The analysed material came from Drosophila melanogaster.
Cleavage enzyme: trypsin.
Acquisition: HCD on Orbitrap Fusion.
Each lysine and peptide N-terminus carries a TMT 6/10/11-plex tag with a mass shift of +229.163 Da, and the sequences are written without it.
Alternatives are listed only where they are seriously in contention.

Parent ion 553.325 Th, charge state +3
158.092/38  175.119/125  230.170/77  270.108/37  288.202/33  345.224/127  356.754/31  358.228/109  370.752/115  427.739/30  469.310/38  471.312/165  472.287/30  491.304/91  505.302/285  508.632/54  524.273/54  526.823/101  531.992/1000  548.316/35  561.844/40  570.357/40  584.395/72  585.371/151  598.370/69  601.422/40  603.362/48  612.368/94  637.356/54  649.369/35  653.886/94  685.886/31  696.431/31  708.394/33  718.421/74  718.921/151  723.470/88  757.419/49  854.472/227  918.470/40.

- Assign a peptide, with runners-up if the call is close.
  QLLRPGDLTM(+15.99)LR
Reliability: 99%

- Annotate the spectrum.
  158.09 -> y1-NH3, 175.12 -> y1, 230.17 -> intact tag, 270.11 -> internal PGD, 288.20 -> y2, 358.23 -> b1, 370.75 -> b4^2, 471.31 -> b2, 472.29 -> y4-CH4SO, 505.30 -> b7^2, 531.99 -> p-CH4SO^3, 561.84 -> b8^2, 584.40 -> b3, 585.37 -> y5-CH4SO, 603.36 -> b9-H2O^2, 612.37 -> b9^2, 649.37 -> y5, 685.89 -> b10^2, 723.47 -> b4-NH3, 757.42 -> y7-CH4SO, 854.47 -> y8-CH4SO, 918.47 -> y8

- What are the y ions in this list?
  y1, y2, y5 and y8.

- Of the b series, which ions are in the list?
  b1, b2, b3, b4, b7, b8, b9 and b10.

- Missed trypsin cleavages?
  Missed cleavages: none.